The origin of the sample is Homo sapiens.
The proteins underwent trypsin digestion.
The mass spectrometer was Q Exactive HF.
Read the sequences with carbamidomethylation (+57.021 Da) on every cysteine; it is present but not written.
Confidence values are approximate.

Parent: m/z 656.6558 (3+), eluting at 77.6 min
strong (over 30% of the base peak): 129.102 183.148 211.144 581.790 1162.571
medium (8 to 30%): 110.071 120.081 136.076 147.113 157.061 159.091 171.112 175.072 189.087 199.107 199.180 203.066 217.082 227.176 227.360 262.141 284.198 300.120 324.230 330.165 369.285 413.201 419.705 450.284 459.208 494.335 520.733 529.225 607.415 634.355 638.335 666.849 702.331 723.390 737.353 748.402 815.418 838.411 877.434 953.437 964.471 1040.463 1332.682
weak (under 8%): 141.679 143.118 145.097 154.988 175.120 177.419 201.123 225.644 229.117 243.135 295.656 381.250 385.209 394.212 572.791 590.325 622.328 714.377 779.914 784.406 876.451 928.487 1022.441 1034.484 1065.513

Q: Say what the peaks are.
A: {"y1 +K": 147.11, "y3 +FR": 450.28, "y3(2+)": 225.64, "y5 +GD": 622.33, "y6 +S(fo)": 737.35, "y7 +T": 838.41, "y7(2+)": 419.71, "y8 +D": 953.44, "y9 +S": 1040.46, "y9(2+)": 520.73, "y15(2+)": 876.45, "b2 +TD": 217.08, "b3 +L": 330.17, "b4 +E": 459.21, "b6 +KD": 702.33, "b7 +I": 815.42, "b8 +I": 928.49, "y1-H2O": 129.10, "y9-H2O": 1022.44, "a2": 189.09, "imm F": 120.08}

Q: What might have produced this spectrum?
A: TDLEKDIISDTS(fo)GDFRK
Match confidence: high, 85%
Not ruled out: anything else, very low, 15%

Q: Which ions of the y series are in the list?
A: y1, y3, y5, y6, y7, y8, y9 and y15.

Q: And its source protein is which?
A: Annexin A2 (ANXA2, P07355), residues 153 to 169; number of other genes with the same peptide: 1.

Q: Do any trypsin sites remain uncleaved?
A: Uncut after K5 and R16; total 2.